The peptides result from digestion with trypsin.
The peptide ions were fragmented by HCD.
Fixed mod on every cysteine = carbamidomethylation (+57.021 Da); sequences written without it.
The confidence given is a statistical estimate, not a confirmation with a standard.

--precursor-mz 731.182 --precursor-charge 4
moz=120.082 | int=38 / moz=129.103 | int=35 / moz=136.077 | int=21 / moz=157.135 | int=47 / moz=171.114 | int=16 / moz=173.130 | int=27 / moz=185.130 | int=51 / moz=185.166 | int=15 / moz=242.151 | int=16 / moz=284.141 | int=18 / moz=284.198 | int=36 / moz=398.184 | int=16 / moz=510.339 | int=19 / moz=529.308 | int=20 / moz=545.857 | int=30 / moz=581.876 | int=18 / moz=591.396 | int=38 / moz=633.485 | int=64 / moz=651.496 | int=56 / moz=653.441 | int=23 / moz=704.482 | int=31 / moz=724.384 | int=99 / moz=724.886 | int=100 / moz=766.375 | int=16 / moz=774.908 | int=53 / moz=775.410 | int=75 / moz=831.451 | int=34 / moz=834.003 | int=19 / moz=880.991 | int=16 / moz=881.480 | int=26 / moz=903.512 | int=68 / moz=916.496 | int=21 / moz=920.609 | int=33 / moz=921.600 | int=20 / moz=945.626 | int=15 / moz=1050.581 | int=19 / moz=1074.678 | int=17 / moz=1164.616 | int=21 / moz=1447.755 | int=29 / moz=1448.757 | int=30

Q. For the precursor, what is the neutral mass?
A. 2920.699 Da [(m/z − 1.00728) × 4].

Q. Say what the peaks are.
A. 903.512: y8, 1050.581: y9 +F, 1164.616: y10 +N, 1447.755: y12 +PW, 724.384: y12^2, 774.908: y13^2 +T, 831.451: y14^2 +I, 880.991: y15^2 +V, 916.496: y16^2 +A, 185.130: b2 +AL, 284.198: b3 +V, 653.441: b6 +LKQ, 920.609: b9 +PIG, 510.339: b10^2 +V, 545.857: b11^2 +A, 129.103: y1-18, 157.135: a2, 171.114: int IG, 242.151: int VAA, 284.141: int PW, 398.184: int PWN, 120.082: F immonium, 724.886: y12^2 M+1, 775.410: y13^2 M+1, 1448.757: y12 M+1

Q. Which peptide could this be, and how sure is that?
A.
#1 ALVLKQPIGVAAVITPWNFPSAMITRK: 0.99